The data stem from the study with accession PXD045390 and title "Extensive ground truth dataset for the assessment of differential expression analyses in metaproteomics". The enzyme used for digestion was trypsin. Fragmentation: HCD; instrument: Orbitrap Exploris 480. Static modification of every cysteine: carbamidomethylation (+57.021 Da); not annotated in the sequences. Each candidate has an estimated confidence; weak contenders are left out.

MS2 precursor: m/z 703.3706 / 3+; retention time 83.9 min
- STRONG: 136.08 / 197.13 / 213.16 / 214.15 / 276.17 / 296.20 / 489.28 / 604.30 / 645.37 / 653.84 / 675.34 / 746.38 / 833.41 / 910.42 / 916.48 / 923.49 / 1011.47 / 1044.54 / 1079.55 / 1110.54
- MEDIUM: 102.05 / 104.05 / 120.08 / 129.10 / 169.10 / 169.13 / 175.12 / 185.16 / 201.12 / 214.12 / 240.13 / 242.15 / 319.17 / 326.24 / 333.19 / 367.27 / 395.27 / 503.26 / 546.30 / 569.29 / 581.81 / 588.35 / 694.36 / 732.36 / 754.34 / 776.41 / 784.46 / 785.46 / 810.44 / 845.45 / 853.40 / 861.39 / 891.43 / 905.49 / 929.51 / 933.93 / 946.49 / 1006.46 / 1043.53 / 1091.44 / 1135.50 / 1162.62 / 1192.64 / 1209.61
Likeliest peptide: NGILHTSTVPAAISAATADAAR
Certainty: 90%
Modifications: none | Matched intensity: 21% | Cleavages seen: 8 of 21 | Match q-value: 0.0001 | Neutral mass: 2107.090 Da | Residues the ladder does not order: N1-V9, P10-A12, A18-A21
Ions assigned: y(9) = 833.41, y(7) = 675.34, b(9) = 923.49, y(6) = 604.30, y(8) = 746.38, b(9)-H2O = 905.49, b(12) = 1162.62, PAA internal = 240.13, y(1) = 175.12, b(12) 2+ = 581.81, y(10) = 946.49, y(5) = 503.26
Probable second peptide in the scan: QLPKDDIYEDDMGVGLGSR (3+, m/z 703.33): b(2) = 242.15, y(3) = 319.17, y(5) = 489.28, y(6) = 588.35, y(7) = 645.37, y(8) = 776.41, b(7) = 810.44, y(9) = 891.43, y(10) = 1006.46, y(11) = 1135.50